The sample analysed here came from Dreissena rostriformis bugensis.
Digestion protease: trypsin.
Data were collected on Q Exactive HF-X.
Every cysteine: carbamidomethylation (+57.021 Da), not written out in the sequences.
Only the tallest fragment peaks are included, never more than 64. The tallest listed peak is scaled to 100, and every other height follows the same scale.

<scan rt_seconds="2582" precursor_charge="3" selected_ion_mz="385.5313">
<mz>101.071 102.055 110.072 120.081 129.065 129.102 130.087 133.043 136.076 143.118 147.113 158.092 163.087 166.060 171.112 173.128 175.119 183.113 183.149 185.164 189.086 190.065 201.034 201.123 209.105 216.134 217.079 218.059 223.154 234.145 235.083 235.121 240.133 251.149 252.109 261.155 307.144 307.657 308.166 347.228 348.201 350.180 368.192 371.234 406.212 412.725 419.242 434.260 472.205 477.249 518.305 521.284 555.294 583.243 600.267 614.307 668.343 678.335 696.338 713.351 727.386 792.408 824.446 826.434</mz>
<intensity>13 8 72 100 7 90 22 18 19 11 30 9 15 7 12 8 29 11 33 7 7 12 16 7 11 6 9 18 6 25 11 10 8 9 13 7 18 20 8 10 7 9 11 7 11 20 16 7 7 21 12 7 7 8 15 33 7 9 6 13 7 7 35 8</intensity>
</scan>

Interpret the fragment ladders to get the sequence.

Taking the precursor at m/z 385.5313 with its charge of 3+, we get a neutral mass of 1153.572 Da.

The y series goes from the C-terminus, and its starting value is water plus a proton (19.018):
y1 147.113: +128.095 = K
y2 307.144: +160.031 = C(+57.02)
y3 406.212: +99.068 = V
y4 477.249: +71.037 = A
y5 614.307: +137.058 = H
y6 727.386: +113.079 = L/I
y7 824.446: +97.060 = P
Going from the last y ion to the whole peptide (MH+): 330.13 = a stretch of undetermined residues

b series, reading in from the N-terminus, initial value a proton (1.007):
b2 171.112: +170.105 = a gap that fits A + V, or G + L/I (order open)
b? 678.335: +507.223 = a stretch of undetermined residues

Given the precursor mass, the b ion at 171.112 and the y ion at 824.446 break bonds that are 160.03 apart: C(+57.02)

Reading, N- to C-terminus: [gap 170.105]CPLHAVCK (unresolved stretches are given as masses). L = Leu or Ile.

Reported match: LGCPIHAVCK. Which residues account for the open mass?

170.105 = LG (calculated 170.106)
The whole peptide comes to 1153.574 Da, against 1153.572 measured.

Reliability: high
Peaks accounted for: H immonium (110.072), y1-H2O (129.102), y1-NH3 (130.087), C(cam) immonium (133.043), a2 (143.118), y1 (147.113), b2 (171.112), y2 (307.144), y5++ (307.657), int(PIH) (348.201), y3 (406.212), y7++ (412.725), int(PIHA) (419.242), y4 (477.249), int(PIHAV) (518.305), y5 (614.307), b6 (678.335), y6 (727.386), y7 (824.446)